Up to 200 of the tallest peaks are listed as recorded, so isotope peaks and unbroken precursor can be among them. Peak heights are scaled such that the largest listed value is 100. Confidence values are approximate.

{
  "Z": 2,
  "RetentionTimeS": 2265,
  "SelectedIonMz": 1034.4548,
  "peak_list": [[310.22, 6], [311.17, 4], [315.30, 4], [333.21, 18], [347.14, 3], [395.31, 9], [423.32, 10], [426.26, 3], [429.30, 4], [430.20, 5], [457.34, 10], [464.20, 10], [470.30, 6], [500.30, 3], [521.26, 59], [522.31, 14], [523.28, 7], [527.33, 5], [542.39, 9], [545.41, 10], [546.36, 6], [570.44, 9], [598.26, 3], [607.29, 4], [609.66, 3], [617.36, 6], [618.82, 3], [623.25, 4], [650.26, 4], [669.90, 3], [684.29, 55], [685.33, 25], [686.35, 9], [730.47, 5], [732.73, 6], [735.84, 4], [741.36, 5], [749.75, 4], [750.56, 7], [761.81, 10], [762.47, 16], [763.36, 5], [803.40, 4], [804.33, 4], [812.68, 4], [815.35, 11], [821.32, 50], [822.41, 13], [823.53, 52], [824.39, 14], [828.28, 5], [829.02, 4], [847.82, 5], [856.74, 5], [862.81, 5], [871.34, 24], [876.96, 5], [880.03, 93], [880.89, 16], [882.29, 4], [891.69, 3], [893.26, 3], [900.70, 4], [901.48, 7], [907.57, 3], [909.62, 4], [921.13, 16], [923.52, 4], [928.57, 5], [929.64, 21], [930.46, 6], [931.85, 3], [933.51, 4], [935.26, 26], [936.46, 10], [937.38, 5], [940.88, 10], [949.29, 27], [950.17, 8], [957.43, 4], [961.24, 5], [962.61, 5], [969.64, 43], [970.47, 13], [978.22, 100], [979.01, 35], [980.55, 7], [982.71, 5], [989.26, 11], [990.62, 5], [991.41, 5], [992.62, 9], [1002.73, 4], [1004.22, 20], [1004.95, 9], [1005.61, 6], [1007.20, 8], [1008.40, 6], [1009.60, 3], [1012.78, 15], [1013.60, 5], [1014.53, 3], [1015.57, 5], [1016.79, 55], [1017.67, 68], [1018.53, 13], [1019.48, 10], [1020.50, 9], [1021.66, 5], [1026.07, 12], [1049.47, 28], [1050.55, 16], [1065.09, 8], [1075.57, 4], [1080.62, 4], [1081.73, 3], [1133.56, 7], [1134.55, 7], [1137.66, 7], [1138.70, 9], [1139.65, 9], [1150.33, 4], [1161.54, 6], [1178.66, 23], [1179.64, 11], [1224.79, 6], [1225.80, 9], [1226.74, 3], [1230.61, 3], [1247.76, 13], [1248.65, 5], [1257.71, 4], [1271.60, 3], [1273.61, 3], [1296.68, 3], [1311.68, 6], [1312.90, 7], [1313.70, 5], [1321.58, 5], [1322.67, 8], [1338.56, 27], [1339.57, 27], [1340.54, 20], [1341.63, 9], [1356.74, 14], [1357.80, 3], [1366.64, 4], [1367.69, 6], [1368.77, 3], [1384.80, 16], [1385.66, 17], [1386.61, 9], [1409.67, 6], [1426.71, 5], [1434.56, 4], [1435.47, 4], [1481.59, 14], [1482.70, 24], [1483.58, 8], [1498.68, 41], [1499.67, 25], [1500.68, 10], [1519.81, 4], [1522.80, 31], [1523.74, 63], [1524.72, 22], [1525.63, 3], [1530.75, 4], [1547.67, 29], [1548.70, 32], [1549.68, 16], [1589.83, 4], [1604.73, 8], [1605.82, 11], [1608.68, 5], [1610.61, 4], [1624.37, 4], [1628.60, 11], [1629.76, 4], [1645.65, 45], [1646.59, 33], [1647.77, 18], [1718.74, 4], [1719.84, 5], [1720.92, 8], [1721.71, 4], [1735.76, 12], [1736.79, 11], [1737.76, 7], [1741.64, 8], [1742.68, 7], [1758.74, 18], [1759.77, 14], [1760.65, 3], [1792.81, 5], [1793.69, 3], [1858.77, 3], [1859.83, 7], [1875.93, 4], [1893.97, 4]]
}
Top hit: IPVIFC(+57.02)C(+57.02)ENNHYGMGTR (fairly confident)
Elemental formula: C88H134N26O26S3
Theoretical neutral mass: 2066.9125 Da
Precursor mass error: -8.4 ppm
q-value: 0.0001
Taxon: Trypanosoma brucei
Residues whose order the peaks leave open: C7-E8, T16-R17
Peak labels:
310.22,b3
333.21,y3
395.31,a4
423.32,b4
464.20,y4
521.26,y5
522.31,y5 13C
542.39,a5
570.44,b5
684.29,y6
685.33,y6 13C
730.47,b6
803.40,y7-18
821.32,y7
822.41,y7 13C
823.53,y13^2+
880.03,y14^2+
929.64,y15^2+
978.22,y16^2+
1049.47,y9
1050.55,y9 13C
1133.56,b9
1230.61,b10-17
1338.56,y11
1339.57,y11 13C
1366.64,b11-18
1367.69,b11-17
1368.77,b11-17 13C
1481.59,y12-17
1498.68,y12
1499.67,y12 13C
1530.75,b12-17
1547.67,b12
1548.70,b12 13C
1604.73,b13
1628.60,y13-17
1629.76,y13-17 13C
1645.65,y13
1646.59,y13 13C
1718.74,b14-17
1719.84,b14-17 13C
1735.76,b14
1736.79,b14 13C
1758.74,y14
1759.77,y14 13C
1792.81,b15
1793.69,b15 13C

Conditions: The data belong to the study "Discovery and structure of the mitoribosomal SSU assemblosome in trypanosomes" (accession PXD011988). Organism(s): Trypanosoma brucei brucei TREU927. Affinity-purified small subunit assembly intermediate of the Trypanosoma brucei mitochondrial ribosome was analysed by LC-MS/MS to inventory mitoribosomal proteins and maturation factors. The inventory supported a cryo-EM structure. No comparison groups are designed. Sample details: strain: TREU927; material: affinity-purified mitoribosomal small subunit assembly intermediate. Digestion was done with trypsin. The instrument in this experiment was LTQ Orbitrap Elite. Fragment tolerance: 0.5 m/z.